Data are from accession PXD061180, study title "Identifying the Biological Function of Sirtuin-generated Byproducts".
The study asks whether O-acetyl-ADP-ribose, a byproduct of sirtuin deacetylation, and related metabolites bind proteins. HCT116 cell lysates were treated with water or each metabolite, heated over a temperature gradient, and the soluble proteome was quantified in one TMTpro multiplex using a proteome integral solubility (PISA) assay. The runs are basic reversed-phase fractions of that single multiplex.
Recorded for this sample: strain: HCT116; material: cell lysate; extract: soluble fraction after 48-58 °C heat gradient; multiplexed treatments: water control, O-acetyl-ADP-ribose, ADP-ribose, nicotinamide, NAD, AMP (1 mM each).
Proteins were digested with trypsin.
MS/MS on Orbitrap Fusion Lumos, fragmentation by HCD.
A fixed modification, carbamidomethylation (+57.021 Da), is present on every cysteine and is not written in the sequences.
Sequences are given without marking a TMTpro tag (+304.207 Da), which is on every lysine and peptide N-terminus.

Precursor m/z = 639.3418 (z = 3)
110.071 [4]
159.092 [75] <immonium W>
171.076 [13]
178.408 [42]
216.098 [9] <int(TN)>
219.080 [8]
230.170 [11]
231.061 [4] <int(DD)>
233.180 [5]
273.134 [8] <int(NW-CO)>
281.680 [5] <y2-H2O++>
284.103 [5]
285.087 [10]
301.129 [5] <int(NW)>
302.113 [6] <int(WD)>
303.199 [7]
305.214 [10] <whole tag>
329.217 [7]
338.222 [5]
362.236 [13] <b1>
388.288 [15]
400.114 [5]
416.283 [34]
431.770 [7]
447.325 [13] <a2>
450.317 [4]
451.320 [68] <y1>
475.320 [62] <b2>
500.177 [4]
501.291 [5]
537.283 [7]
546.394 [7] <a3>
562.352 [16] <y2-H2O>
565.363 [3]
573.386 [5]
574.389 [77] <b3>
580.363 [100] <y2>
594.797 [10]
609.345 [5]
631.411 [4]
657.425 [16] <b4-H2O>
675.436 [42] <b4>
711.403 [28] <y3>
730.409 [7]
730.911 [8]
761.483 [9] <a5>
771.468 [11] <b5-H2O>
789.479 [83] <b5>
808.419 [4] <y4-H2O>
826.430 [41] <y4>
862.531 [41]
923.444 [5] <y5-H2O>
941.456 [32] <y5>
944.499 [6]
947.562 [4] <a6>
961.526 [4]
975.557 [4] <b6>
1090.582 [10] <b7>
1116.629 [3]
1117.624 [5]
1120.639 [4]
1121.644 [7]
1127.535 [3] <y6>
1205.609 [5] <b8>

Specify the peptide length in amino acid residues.
The peptide is 11 residues long.

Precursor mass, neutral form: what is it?
1915.004 Da = 3 × (m/z − 1.00728).

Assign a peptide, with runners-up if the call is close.
GIVTNWDDMEK [almost certain, 99%]

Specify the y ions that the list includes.
y1, y2, y3, y4, y5 and y6.

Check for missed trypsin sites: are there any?
No site was missed.

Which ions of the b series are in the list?
b1, b2, b3, b4, b5, b6, b7 and b8.

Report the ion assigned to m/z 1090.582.
m/z 1090.582 is labelled b7, which refers to the first 7 residues (GIVTNWD), charge 1+.